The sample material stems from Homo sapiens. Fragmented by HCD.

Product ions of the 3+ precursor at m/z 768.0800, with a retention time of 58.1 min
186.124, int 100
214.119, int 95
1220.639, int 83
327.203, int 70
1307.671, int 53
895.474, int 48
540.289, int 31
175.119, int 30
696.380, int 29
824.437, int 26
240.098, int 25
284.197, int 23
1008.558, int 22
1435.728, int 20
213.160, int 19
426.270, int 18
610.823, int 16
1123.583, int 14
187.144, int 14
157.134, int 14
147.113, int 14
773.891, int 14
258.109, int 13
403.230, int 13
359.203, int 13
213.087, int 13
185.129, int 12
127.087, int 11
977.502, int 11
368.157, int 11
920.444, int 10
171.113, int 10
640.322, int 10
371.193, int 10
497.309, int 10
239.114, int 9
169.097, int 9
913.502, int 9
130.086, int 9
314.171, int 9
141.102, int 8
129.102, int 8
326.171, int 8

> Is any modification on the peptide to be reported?
Nope.

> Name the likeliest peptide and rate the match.
  NVLVALEQQSPDIAQGVHLDR [0.99]

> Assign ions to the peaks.
186.124 a2 | 214.119 b2 | 1220.639 y11 | 327.203 b3 | 1307.671 y12 | 895.474 y8 | 540.289 y4 | 175.119 y1 | 696.380 y6 | 824.437 y7 | 240.098 internal-EQ-H2O | 284.197 internal-LVA | 1008.558 y9 | 1435.728 y13 | 213.160 internal-VL | 426.270 b4 | 610.823 y11++ | 1123.583 y10 | 157.134 internal-AL-CO | 773.891 y14-NH3++ | 258.109 internal-EQ | 403.230 y3 | 213.087 internal-PD | 185.129 internal-AL | 171.113 internal-VA | 371.193 internal-LEQ | 497.309 b5 | 314.171 internal-ALE | 326.171 internal-PDI

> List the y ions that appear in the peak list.
y1, y3, y4, y6, y7, y8, y9, y10, y11, y12 and y13.

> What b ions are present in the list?
b2, b3, b4 and b5.